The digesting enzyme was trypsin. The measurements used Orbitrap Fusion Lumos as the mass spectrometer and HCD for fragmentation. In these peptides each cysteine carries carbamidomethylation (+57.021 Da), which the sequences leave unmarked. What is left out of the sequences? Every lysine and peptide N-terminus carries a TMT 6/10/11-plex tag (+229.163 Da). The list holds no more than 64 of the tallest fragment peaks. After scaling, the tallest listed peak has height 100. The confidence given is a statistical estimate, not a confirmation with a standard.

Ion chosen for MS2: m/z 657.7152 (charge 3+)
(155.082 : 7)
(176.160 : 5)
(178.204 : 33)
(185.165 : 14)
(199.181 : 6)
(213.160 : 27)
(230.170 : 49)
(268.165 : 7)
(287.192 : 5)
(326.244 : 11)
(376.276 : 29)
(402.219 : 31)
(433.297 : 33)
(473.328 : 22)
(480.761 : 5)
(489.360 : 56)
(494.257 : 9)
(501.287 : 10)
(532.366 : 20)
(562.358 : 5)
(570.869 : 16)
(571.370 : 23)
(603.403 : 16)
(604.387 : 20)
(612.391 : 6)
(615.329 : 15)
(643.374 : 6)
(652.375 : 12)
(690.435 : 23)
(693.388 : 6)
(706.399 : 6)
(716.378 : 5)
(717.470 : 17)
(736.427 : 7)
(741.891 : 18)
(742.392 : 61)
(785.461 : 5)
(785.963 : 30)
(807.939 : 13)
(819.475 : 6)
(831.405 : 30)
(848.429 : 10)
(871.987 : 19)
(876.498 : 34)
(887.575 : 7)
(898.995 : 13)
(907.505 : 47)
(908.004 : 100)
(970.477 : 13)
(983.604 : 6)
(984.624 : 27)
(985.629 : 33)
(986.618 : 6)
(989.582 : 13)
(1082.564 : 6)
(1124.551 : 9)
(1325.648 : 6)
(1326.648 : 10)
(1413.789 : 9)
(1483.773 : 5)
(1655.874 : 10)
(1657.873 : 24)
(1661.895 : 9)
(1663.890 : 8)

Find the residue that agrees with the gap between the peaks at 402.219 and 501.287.
Observed difference: 99.068. Matching residue: valine (V). Residue mass: 99.068.

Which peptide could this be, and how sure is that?
GDVNTDRPGLLDLK, 99%

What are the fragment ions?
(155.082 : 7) unassigned
(176.160 : 5) unassigned
(178.204 : 33) unassigned
(185.165 : 14) unassigned
(199.181 : 6) unassigned
(213.160 : 27) unassigned
(230.170 : 49) cleaved tag
(268.165 : 7) PGL internal
(287.192 : 5) b1
(326.244 : 11) unassigned
(376.276 : 29) y1
(402.219 : 31) b2
(433.297 : 33) unassigned
(473.328 : 22) unassigned
(480.761 : 5) unassigned
(489.360 : 56) y2
(494.257 : 9) b7++
(501.287 : 10) b3
(532.366 : 20) unassigned
(562.358 : 5) y8-NH3++
(570.869 : 16) y8++
(571.370 : 23) unassigned
(603.403 : 16) unassigned
(604.387 : 20) y3
(612.391 : 6) unassigned
(615.329 : 15) b4
(643.374 : 6) unassigned
(652.375 : 12) unassigned
(690.435 : 23) unassigned
(693.388 : 6) unassigned
(706.399 : 6) unassigned
(716.378 : 5) b5
(717.470 : 17) y4
(736.427 : 7) unassigned
(741.891 : 18) b12++
(742.392 : 61) unassigned
(785.461 : 5) y12++
(785.963 : 30) unassigned
(807.939 : 13) unassigned
(819.475 : 6) unassigned
(831.405 : 30) b6
(848.429 : 10) unassigned
(871.987 : 19) unassigned
(876.498 : 34) unassigned
(887.575 : 7) y6
(898.995 : 13) unassigned
(907.505 : 47) unassigned
(908.004 : 100) unassigned
(970.477 : 13) b7-NH3
(983.604 : 6) unassigned
(984.624 : 27) y7
(985.629 : 33) y7 isotope
(986.618 : 6) unassigned
(989.582 : 13) unassigned
(1082.564 : 6) unassigned
(1124.551 : 9) b9-NH3
(1325.648 : 6) unassigned
(1326.648 : 10) unassigned
(1413.789 : 9) unassigned
(1483.773 : 5) unassigned
(1655.874 : 10) unassigned
(1657.873 : 24) unassigned
(1661.895 : 9) unassigned
(1663.890 : 8) unassigned

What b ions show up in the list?
b1, b2, b3, b4, b5, b6, b7 and b12.